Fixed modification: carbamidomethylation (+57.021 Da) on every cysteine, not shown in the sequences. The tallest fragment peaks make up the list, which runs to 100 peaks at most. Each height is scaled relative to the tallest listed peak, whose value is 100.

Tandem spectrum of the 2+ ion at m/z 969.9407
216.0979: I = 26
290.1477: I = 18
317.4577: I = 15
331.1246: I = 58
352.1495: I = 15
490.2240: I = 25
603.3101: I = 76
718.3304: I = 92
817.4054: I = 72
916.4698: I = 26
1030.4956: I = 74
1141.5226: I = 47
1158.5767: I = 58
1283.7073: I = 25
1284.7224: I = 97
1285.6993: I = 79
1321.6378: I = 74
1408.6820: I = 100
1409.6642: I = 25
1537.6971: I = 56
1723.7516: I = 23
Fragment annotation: 290.15 y2 | 490.22 y4 | 603.31 y5 | 718.33 y6 | 817.41 y7 | 916.47 y8 | 1158.58 y10 | 1321.64 y11 | 1408.68 y12 | 1537.70 y13 | 1723.75 y15 | 216.10 b2 | 331.12 b3
What it could be:
  SQDAESYQNVVDLAEDR, 99%
Formula: C79H123N23O34
Calculated mass: 1937.8603 Da
Precursor mass error: +3.4 ppm
Neutral mass: 1937.867 Da

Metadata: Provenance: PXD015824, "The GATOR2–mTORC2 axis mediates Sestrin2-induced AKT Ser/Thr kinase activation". Organism(s): Homo sapiens. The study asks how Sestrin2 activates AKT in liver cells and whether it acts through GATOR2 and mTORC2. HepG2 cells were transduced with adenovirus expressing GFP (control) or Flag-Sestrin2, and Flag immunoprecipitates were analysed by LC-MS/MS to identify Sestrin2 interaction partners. Conditions of this sample: strain: HepG2; material: cell lysate; extract: anti-Flag pull-down; time: 24 h after adenovirus. The peptides come from proteins digested with trypsin. The instrument was Orbitrap Fusion, and the fragmentation method was HCD.